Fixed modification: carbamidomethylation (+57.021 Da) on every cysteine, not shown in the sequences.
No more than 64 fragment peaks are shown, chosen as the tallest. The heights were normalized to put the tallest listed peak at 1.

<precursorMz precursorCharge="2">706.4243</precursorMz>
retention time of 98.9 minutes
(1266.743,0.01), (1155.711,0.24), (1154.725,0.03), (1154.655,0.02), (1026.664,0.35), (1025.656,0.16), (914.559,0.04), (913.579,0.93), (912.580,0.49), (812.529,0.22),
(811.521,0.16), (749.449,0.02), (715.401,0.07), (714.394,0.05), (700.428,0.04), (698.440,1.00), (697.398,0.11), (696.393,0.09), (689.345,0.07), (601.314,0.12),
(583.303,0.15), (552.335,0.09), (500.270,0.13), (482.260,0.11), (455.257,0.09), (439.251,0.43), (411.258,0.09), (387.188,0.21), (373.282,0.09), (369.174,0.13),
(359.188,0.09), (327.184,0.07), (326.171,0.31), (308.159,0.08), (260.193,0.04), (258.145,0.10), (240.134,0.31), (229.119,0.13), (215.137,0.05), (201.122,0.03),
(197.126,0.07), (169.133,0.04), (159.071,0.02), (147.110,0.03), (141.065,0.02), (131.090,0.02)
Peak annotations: y2 (260.193); y3 (373.282); y6 (698.440); y7 (811.521); y8 (912.580); y9 (1025.656); y10 (1154.725); b3 (258.145); b4 (387.188); b5 (500.270); b6 (601.314); b7 (714.394); b2-H2O (141.065); b3-H2O (240.134); b4-H2O (369.174); b5-H2O (482.260); b6-H2O (583.303); b7-H2O (696.393); a4 (359.188); int. PV-CO (169.133); int. PV (197.126); int. TV (201.122); int. IT (215.137); int. VE (229.119); int. PVE-H2O (308.159); int. PVE (326.171); int. TIPV (411.258); int. IPVE (439.251); int. PVELI (552.335)
ID: GTVEITIPVELIK [0.99]
Modifications: none
Precursor error: +0.5 ppm
Matched intensity: 67%
Measured neutral mass: 1410.834 Da
Residues whose order the peaks leave open: G1-V3, P8-E10, I12-K13

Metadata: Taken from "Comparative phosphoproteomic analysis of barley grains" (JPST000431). The study asks how abscisic acid signalling through protein phosphorylation changes during after-ripening, when barley seed dormancy is lost. Phosphoproteomes of embryos from barley grains were compared. Sample conditions: organism: Hordeum vulgare; material: seed embryo; extract: phosphopeptide enrichment (HAMMOC). Protease for the digest: trypsin. Instrument | TripleTOF 5600.